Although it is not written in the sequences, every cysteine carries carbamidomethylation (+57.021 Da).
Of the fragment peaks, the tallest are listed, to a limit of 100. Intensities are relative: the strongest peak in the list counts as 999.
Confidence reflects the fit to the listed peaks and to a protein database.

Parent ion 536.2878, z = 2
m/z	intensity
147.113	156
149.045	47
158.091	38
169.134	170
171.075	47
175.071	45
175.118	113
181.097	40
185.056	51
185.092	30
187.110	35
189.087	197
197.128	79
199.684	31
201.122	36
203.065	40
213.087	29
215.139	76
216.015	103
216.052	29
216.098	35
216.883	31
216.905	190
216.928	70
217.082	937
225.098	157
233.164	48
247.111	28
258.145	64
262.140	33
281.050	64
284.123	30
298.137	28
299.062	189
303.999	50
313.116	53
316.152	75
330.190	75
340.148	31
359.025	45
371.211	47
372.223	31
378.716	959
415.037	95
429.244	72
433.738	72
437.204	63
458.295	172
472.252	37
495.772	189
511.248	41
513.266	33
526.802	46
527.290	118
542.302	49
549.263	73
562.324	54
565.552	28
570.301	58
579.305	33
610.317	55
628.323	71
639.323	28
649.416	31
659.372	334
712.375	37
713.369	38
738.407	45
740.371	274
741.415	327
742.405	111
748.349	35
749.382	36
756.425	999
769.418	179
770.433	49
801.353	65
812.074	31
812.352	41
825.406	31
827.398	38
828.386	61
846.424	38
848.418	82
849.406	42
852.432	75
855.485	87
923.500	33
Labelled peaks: 147.113 -> y1, 169.134 -> int VP-CO, 185.092 -> int PS, 189.087 -> a2, 197.128 -> int VP, 217.082 -> b2, 298.137 -> b3-H2O, 316.152 -> b3, 330.190 -> y6^2, 378.716 -> y7^2, 511.248 -> int PPSTQ, 513.266 -> int PSTQV, 562.324 -> y5, 610.317 -> int PPSTQV, 659.372 -> y6, 756.425 -> y7
Rank 1: SEVPPSTQVK (confident, 98%)
Molecular formula: C46H78N12O17 | Calculated monoisotopic mass: 1070.5608 Da | Intensity explained: 46% | Bond coverage: 5 of 9 | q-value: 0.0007 | Residues the ladder does not order: S1-E2, S6-V9

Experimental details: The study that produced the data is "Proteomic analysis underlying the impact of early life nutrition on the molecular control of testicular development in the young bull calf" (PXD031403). Sample: Bos taurus. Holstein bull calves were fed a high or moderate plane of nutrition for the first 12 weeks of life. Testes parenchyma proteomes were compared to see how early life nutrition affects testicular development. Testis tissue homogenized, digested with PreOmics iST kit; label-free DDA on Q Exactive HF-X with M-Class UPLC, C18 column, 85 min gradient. Recorded for this sample: material: testes parenchyma. The digesting enzyme was trypsin. Frag. method: HCD.